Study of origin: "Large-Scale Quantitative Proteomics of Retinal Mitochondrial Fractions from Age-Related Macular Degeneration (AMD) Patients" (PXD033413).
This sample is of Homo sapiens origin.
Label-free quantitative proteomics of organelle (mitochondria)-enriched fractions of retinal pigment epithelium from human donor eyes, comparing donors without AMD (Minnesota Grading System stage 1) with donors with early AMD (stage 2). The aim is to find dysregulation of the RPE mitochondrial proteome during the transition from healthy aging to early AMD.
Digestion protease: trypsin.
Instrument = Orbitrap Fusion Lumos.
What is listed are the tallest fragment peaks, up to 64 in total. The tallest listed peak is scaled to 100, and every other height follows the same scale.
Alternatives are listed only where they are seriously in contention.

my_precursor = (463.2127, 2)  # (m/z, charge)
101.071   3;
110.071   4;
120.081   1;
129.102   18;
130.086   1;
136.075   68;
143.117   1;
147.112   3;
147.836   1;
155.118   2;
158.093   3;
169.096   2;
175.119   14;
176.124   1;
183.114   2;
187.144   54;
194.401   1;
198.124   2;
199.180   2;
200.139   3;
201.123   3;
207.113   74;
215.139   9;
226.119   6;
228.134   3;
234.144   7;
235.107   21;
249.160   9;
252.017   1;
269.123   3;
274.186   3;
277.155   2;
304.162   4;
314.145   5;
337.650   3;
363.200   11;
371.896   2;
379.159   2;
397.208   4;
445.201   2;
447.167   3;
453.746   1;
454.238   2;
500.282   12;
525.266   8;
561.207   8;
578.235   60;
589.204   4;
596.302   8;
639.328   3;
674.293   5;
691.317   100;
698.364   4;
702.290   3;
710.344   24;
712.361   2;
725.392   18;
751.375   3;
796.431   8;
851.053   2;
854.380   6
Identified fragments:
* 175.12 = y(1)
* 304.16 = y(2)
* 578.24 = y(4)
* 691.32 = y(5)
* 854.38 = y(6)
* 235.11 = b(2)
* 158.09 = y(1)-NH3
* 447.17 = y(3)-NH3
* 561.21 = y(4)-NH3
* 674.29 = y(5)-NH3
* 337.65 = y(5)-NH3(2+)
* 207.11 = a(2)
* 200.14 = internal LN-CO
* 228.13 = internal LN
* 249.16 = internal YL-CO
* 277.16 = internal YL
* 136.08 = imm Y
* 176.12 = y(1) 13C
Match: AYLNC(+57.02)ER
Confidence: confident
Next best: none found
PTMs: carbamidomethylation on C5
Formula: C38H60N12O13S
Calculated mass: 924.4124 Da
Explained intensity: 60%
Bond coverage: 5 of 6
Protein: Rod cGMP-specific 3',5'-cyclic phosphodiesterase subunit beta (PDE6B, P35913)
Protein positions: 266-272
Species: Homo sapiens
Measured neutral mass: 924.411 Da
Order not fixed by the main ion series: N4-C5